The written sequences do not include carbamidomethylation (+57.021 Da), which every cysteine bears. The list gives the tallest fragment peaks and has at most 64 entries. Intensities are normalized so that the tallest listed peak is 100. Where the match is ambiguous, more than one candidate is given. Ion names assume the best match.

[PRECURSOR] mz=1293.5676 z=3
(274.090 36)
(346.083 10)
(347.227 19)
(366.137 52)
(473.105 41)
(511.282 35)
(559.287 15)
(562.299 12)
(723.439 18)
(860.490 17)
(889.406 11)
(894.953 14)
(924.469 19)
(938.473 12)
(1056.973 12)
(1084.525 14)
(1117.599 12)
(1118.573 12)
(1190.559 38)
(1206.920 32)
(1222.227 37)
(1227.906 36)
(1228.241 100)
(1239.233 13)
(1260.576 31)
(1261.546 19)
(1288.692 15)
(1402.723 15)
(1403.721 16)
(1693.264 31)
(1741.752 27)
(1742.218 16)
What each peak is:
347.23,y(3)+
511.28,b(5)+
562.30,int PDLVH
723.44,b(7)+
860.49,b(8)+
894.95,b(16)++
924.47,y(8)+
938.47,b(17)++
1084.53,b(19)++
1117.60,b(10)+
1190.56,y(10)+
1260.58,precursor-H3PO4+++
1402.72,b(13)+
1403.72,b(13)+ iso1
Leading candidate: VAKPDLVHQEAVDKEESYES[Phospho]S[Phospho]GEHESLTM[Oxidation]ESLK picked at isotope +1 [leaning]
Measured neutral mass: 3877.681 Da (M+1 peak)

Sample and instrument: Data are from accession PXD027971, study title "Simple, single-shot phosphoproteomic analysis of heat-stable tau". The study's record names Macaca mulatta and Rattus norvegicus. Experimental condition: material: dorsolateral prefrontal cortex; time: 7 years of age; age group: young; extract: heat-stable fraction, TiO2 phosphopeptide enrichment. The protease used was trypsin. The peptides were measured on Q Exactive.